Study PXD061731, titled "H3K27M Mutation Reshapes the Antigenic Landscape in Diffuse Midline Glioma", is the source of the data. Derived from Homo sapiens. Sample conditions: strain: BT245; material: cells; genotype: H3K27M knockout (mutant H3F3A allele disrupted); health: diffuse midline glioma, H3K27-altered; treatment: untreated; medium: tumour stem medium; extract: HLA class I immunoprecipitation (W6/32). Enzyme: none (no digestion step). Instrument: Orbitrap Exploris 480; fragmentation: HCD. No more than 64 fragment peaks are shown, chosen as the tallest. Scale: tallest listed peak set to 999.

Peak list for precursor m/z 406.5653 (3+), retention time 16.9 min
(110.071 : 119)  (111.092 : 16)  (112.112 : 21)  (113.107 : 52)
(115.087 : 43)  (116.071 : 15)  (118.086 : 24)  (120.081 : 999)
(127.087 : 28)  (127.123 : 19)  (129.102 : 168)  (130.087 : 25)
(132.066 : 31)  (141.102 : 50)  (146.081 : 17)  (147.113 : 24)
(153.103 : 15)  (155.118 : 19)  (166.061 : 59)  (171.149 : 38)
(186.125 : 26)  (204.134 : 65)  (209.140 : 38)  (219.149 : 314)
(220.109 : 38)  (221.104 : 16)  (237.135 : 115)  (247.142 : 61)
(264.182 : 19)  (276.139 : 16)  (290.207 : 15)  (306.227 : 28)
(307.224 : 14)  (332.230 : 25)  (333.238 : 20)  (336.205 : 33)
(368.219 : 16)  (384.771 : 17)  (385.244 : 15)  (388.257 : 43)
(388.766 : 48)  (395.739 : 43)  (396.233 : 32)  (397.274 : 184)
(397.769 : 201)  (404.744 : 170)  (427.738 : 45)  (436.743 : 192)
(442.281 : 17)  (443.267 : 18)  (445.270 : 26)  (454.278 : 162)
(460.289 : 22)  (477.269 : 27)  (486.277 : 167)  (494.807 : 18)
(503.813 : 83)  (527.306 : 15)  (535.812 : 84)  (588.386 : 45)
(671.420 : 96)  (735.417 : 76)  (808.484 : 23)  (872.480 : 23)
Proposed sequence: FVVHM(ox)KQKGK
Conf.: 99%
Molecular formula: C55H92N16O13S; Precursor error: -0.8 ppm; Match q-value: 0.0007; Protein: Protein S100-A10 (S100A10, P60903)
Annotated peaks:
y(1) 147.113
y(2) 204.134
y(3) 332.230
y(4) 460.289
y(5) 588.386
y(6) 735.417
y(7) 872.480
y(7)++ 436.743
y(8)++ 486.277
y(9)++ 535.812
b(2) 247.142
y(1)-H2O 129.102
y(1)-NH3 130.087
y(2)-H2O 186.125
y(4)-H2O 442.281
y(4)-NH3 443.267
y(6)-CH4SO 671.420
y(7)-CH4SO 808.484
y(7)-CH4SO++ 404.744
y(8)-CH4SO++ 454.278
y(9)-CH4SO++ 503.813
a(2) 219.149
int VH-CO 209.140
int VH 237.135
int M(ox)K 276.139
int VVH 336.205
imm H 110.071
imm F 120.081